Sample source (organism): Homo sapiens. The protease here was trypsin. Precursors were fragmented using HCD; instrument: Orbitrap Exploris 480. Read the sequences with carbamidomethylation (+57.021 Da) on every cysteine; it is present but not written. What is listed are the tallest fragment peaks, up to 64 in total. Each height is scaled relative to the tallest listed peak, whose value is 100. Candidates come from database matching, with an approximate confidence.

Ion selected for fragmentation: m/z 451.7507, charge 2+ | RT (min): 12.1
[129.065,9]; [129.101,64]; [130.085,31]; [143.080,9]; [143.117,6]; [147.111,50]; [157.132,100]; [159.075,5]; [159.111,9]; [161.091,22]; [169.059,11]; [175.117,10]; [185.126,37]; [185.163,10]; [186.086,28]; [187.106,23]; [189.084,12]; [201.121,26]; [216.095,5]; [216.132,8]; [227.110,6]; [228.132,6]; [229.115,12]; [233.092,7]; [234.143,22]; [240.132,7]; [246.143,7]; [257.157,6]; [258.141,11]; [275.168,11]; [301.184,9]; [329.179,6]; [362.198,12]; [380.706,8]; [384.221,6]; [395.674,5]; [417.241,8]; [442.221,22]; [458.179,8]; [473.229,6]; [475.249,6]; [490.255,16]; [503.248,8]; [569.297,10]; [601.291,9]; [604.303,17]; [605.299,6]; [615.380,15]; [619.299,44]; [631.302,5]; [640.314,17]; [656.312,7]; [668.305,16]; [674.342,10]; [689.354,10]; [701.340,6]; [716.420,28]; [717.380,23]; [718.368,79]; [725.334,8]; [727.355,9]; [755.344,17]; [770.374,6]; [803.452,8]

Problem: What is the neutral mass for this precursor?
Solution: The neutral mass is 901.487 Da, from (m/z − 1.00728) × 2.

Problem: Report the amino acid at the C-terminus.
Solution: Lysine, symbol K.

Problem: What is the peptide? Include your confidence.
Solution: ALVEQSQK [99%]

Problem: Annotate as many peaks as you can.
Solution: {"y1": 147.111, "y2": 275.168, "y3": 362.198, "y4": 490.255, "y5": 619.299, "y6": 718.368, "b2": 185.126, "y1-H2O": 129.101, "y1-NH3": 130.085, "y2-H2O": 257.157, "y2-NH3": 258.141, "y4-NH3": 473.229, "y5-H2O": 601.291, "y6-NH3": 701.340, "a2": 157.132}

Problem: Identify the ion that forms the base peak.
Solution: The peak at m/z 157.132 belongs to a2, i.e. the first 2 residues (AL), charge 1+, minus CO.